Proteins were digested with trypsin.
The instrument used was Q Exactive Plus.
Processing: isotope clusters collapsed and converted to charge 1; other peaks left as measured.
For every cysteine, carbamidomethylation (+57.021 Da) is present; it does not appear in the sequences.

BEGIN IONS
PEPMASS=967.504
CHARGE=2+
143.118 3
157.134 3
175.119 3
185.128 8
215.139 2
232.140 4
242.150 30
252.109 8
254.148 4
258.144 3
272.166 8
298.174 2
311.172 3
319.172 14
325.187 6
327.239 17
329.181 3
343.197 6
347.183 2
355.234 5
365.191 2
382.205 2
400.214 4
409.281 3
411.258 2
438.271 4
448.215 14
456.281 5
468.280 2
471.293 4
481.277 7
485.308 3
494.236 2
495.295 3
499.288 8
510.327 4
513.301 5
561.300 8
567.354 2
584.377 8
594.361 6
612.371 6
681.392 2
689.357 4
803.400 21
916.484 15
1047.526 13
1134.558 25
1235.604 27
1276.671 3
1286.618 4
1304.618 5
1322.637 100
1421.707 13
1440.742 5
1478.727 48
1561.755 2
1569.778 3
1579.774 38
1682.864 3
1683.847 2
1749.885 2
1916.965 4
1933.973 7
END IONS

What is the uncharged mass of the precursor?
Evaluating 2 × (m/z − 1.00728) gives 1932.993 Da.

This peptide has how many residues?
Residue count: 19.

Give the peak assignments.
157.134 → a2
175.119 → y1
185.128 → b2
215.139 → internal LT
232.140 → y2
242.150 → b3
258.144 → internal TGV
319.172 → y3
327.239 → a4
329.181 → internal GLTG
343.197 → internal AGLT
355.234 → b4
438.271 → b5-H2O
448.215 → y4
456.281 → b5
485.308 → a6
495.295 → b6-H2O
513.301 → b6
561.300 → y5
584.377 → a7
594.361 → b7-H2O
612.371 → b7
681.392 → b8-H2O
689.357 → y6
803.400 → y7
916.484 → y8
1047.526 → y9
1134.558 → y10
1235.604 → y11
1304.618 → y12-H2O
1322.637 → y12
1421.707 → y13
1478.727 → y14
1561.755 → y15-H2O
1579.774 → y15
1749.885 → y17

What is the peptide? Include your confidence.
LAGLTGVSTSMINQIESGR, probability 99%

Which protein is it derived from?
Putative transcriptional regulator, XRE family (NVIE_0541, A0A060HGL8), residues 22 to 40.

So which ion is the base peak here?
The m/z 1322.637 peak is y12, meaning the last 12 residues (STSMINQIESGR), charge 1+.

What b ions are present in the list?
b2, b3, b4, b5, b6 and b7.

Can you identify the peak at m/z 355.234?
The peak at m/z 355.234 belongs to b4, i.e. the first 4 residues (LAGL), charge 1+.